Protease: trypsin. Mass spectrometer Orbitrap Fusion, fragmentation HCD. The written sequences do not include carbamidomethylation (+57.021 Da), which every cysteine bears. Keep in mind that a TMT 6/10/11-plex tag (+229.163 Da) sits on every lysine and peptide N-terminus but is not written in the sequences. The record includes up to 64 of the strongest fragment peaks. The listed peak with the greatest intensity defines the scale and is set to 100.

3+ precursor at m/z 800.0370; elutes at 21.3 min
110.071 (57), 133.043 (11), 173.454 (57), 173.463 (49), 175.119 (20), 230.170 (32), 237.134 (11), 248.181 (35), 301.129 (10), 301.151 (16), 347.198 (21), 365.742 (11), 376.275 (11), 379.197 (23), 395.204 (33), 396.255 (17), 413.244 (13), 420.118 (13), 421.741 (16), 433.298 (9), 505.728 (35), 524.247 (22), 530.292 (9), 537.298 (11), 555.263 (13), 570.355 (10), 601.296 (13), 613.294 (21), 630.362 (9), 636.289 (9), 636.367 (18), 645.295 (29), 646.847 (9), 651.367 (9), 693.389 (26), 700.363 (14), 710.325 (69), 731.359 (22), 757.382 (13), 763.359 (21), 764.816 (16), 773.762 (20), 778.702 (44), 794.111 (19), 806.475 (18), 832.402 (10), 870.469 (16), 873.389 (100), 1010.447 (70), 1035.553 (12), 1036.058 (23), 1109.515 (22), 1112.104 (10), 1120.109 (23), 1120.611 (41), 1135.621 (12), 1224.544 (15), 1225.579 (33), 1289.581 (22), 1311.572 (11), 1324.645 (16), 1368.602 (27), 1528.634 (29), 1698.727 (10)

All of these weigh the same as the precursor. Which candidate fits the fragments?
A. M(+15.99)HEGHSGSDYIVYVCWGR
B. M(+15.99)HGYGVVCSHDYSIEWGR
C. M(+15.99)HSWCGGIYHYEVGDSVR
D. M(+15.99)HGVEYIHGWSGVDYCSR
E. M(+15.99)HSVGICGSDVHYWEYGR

Option E.

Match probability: 99%
Marked peaks: 175.119 -> y(1), 395.204 -> y(3), 524.247 -> y(4), 710.325 -> y(5), 873.389 -> y(6), 1010.447 -> y(7), 505.728 -> y(7)^2+, 1109.515 -> y(8), 555.263 -> y(8)^2+, 1224.544 -> y(9), 1311.572 -> y(10), 1368.602 -> y(11), 1528.634 -> y(12), 764.816 -> y(12)^2+, 1698.727 -> y(14), 601.296 -> b(3), 301.151 -> b(3)^2+, 700.363 -> b(4), 757.382 -> b(5), 379.197 -> b(5)^2+, 870.469 -> b(6), 1289.581 -> b(10), 645.295 -> b(10)^2+, 763.359 -> b(12)^2+, 537.298 -> b(3)-CH4SO, 636.367 -> b(4)-CH4SO, 693.389 -> b(5)-CH4SO, 806.475 -> b(6)-CH4SO, 1225.579 -> b(10)-CH4SO, 636.289 -> b(10)-H2O^2+, 1324.645 -> b(11)-CH4SO, 778.702 -> precursor-CH4SO^3+, 237.134 -> int. VH, 301.129 -> int. HY, 420.118 -> int. CGSD, 110.071 -> immonium H, 133.043 -> immonium C(cam), 230.170 -> cleaved tag